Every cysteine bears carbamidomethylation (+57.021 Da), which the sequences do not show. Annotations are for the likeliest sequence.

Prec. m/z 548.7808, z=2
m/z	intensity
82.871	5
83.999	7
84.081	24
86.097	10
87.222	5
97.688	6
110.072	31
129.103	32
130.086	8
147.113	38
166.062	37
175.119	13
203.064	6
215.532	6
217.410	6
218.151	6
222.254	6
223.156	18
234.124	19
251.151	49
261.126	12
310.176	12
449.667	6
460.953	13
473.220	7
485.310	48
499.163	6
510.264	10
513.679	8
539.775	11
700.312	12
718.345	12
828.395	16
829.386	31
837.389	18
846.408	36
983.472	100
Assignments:
* 147.113 = y1 +K
* 310.176 = y2 +Y
* 846.408 = y7
* 983.472 = y8 +H
* 251.151 = b2 +IH
* 129.103 = y1-H2O
* 130.086 = y1-NH3
* 828.395 = y7-H2O
* 829.386 = y7-NH3
* 223.156 = a2
* 539.775 = precursor-H2O++
* 84.081 = imm(K-NH3)
* 86.097 = imm(L/I)
* 110.072 = imm(H)
Assignment: IHQAHEAYK
Posterior probability: 0.99
Modifications: none
Monoisotopic mass: 1095.5461 Da
Error: +0.8 ppm
Matched intensity: 60%
Protein: Glucarate dehydratase (HWQ14_09750, A0A7H8UKQ4)
Location: 406-414
Species: Enterobacter cloacae
Observed mass: 1095.547 Da
Order not shown by the fragments: Q3-A7

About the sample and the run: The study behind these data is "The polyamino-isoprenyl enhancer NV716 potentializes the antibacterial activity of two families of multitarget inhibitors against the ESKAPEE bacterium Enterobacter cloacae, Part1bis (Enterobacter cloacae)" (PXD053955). Taxonomy: Enterobacter cloacae. Sample conditions: strain: ATCC 23355; material: cell lysate; extract: streptavidin enrichment of click-labelled proteins. For digestion, trypsin was used. Spectrometer: Q Exactive Plus. Processing: isotope clusters collapsed and converted to charge 1; other peaks left as measured.